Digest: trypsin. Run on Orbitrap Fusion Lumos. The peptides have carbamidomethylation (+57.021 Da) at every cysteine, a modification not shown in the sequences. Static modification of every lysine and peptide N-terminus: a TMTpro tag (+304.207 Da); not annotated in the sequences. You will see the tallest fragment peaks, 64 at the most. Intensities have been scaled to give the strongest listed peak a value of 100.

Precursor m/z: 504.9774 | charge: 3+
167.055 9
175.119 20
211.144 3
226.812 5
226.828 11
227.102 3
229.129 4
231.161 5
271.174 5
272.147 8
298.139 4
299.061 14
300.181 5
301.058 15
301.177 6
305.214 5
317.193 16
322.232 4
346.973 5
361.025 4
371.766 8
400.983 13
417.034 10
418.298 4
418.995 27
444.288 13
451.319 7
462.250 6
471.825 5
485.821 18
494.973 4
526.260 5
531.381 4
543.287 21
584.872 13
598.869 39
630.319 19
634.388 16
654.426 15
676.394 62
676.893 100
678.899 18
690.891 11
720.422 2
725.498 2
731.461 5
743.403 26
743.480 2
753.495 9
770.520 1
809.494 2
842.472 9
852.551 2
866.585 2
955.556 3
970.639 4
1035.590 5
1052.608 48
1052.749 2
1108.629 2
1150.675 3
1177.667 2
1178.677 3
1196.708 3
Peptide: RPLVLSPEAAR
Chance of being right: 99%
PTMs: only the fixed ones | Theoretical neutral mass: 1511.9109 Da | Intensity explained: 43% | Cleavages seen: 9 of 10 | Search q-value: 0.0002 | Residues the ladder does not order: P7-E8
Ions assigned:
  175.12 y_1
  211.14 PL internal
  227.10 PE internal
  229.13 y_2-NH3
  231.16 b_1++
  271.17 b_2-NH3++
  272.15 y_5++
  298.14 PEA internal
  305.21 cleaved tag
  317.19 y_3
  485.82 b_6++
  526.26 y_5-NH3
  543.29 y_5
  598.87 b_8++
  630.32 y_6
  634.39 b_9++
  654.43 b_3-NH3
  743.40 y_7
  753.50 b_4-NH3
  770.52 b_4
  842.47 y_8
  866.59 b_5-NH3
  955.56 y_9
  970.64 b_6
  1035.59 y_10-NH3
  1052.61 y_10